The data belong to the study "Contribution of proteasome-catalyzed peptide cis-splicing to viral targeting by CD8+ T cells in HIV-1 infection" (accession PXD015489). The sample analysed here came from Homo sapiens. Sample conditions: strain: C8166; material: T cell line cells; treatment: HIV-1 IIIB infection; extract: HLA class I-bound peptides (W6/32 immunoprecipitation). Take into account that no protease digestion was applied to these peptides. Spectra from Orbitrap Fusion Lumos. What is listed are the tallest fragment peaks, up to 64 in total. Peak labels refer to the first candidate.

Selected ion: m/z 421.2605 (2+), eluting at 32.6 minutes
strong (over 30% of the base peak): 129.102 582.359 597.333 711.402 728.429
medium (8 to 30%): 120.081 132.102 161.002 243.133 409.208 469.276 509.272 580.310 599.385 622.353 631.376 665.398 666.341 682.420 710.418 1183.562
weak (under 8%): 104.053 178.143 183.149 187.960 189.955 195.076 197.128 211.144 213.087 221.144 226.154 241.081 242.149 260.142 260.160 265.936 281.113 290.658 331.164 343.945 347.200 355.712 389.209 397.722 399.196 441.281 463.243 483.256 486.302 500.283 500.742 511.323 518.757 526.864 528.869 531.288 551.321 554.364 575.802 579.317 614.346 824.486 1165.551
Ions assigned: 132.102 y1; 183.149 a2; 211.144 b2; 226.154 int. PK; 242.149 y2-H2O; 243.133 y2-NH3; 260.160 y2; 347.200 b7-NH3^2; 355.712 b7^2; 469.276 int. PKTAA; 511.323 b5; 554.364 a6; 582.359 b6; 597.333 int. PKTAAQ; 614.346 y6-NH3; 631.376 y6; 682.420 a7; 710.418 b7; 711.402 y7-NH3; 728.429 y7
Top candidate: LPKTAAQL
Confidence: very strong
Close rivals: nothing close
Molecular formula: C38H68N10O11 | Monoisotopic mass: 840.5069 Da | Matched intensity: 56% | Bond coverage: 5 of 7 | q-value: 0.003 | Protein: Valine--tRNA ligase (VARS1, P26640) | Residues: 227-234 | Organism: Homo sapiens | Precursor neutral mass: 840.506 Da